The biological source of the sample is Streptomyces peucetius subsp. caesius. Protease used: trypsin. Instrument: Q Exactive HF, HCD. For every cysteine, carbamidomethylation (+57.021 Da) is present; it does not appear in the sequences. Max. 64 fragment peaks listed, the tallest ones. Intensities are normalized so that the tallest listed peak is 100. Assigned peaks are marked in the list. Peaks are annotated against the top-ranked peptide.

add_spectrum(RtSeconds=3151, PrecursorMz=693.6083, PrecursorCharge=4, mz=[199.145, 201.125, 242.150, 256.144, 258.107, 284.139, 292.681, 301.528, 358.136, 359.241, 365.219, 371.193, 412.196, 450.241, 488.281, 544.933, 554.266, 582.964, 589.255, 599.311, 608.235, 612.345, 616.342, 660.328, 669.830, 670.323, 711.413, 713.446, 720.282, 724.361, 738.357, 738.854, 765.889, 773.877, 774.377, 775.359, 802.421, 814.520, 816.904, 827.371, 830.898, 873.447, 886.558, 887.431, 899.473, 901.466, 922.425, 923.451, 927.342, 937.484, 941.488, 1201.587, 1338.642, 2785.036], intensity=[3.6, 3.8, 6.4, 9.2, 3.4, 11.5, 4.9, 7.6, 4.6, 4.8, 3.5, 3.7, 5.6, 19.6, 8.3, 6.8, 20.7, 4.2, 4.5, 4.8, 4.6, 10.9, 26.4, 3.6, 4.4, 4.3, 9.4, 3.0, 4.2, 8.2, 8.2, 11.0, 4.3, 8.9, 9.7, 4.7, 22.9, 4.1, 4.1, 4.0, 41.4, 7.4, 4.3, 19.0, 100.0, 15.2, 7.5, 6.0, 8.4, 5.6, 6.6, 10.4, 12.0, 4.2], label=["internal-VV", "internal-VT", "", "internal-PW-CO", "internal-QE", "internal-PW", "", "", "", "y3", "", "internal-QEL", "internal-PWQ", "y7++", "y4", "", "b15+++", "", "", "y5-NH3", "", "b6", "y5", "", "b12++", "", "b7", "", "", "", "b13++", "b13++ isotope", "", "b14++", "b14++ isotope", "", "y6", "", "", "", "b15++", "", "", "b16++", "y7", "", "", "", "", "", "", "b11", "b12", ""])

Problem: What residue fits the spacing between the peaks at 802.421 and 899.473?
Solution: Spacing 97.052 -> proline (P), residue mass 97.053.

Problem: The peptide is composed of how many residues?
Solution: The peptide is 24 residues long.

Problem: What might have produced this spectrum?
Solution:
* AGDRIVVTEMEHHANLVPWQELAR, 0.99

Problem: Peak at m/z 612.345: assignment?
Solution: The peak at m/z 612.345 is assigned to b6, which represents the first 6 residues (AGDRIV), charge 1+.

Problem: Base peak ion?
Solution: Assignment for m/z 899.473: y7, i.e. the last 7 residues (PWQELAR), charge 1+.